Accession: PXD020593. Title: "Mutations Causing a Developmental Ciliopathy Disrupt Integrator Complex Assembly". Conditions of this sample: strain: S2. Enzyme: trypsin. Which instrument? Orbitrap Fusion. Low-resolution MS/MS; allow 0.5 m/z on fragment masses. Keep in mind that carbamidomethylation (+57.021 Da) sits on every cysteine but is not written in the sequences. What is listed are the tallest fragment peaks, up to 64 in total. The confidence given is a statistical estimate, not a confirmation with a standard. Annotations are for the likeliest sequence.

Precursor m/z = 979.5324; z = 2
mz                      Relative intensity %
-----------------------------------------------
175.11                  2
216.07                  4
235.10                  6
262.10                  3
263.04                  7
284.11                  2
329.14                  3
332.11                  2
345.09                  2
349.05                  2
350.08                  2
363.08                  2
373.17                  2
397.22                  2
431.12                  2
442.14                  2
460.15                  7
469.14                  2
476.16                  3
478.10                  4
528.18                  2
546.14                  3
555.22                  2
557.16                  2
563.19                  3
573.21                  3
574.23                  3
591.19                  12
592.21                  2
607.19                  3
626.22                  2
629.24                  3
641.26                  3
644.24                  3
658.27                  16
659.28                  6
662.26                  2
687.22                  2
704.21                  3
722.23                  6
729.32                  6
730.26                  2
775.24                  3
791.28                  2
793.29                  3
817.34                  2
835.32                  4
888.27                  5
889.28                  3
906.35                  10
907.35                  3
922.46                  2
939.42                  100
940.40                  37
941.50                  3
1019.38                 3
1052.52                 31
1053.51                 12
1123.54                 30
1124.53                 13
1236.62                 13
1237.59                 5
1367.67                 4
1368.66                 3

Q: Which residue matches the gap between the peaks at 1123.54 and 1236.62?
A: The spacing comes out at 113.08. That corresponds to leucine or isoleucine (L/I), residue mass 113.08.

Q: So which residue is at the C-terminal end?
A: Arginine, i.e. R.

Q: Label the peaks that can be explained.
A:
m/z 175.11: y1
m/z 262.10: y2
m/z 658.27: y5
m/z 729.32: y6
m/z 939.42: y8
m/z 1052.52: y9
m/z 1123.54: y10
m/z 1236.62: y11
m/z 1367.67: y12
m/z 263.04: b2
m/z 350.08: b3
m/z 478.10: b4
m/z 591.19: b5
m/z 722.23: b6
m/z 835.32: b7
m/z 906.35: b8
m/z 1019.38: b9
m/z 641.26: y5-NH3
m/z 922.46: y8-NH3
m/z 332.11: b3-H2O
m/z 460.15: b4-H2O
m/z 573.21: b5-H2O
m/z 704.21: b6-H2O
m/z 817.34: b7-H2O
m/z 888.27: b8-H2O
m/z 235.10: a2
m/z 563.19: a5
m/z 592.21: b5 isotope
m/z 659.28: y5 isotope
m/z 730.26: y6 isotope
m/z 907.35: b8 isotope
m/z 940.40: y8 isotope
m/z 1053.51: y9 isotope
m/z 1124.53: y10 isotope
m/z 1237.59: y11 isotope
m/z 1368.66: y12 isotope

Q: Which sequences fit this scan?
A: {"DFSQLMLALPLAPWISR": "99%"}

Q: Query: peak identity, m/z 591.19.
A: At m/z 591.19: b5, corresponding to the first 5 residues (DFSQL), charge 1+.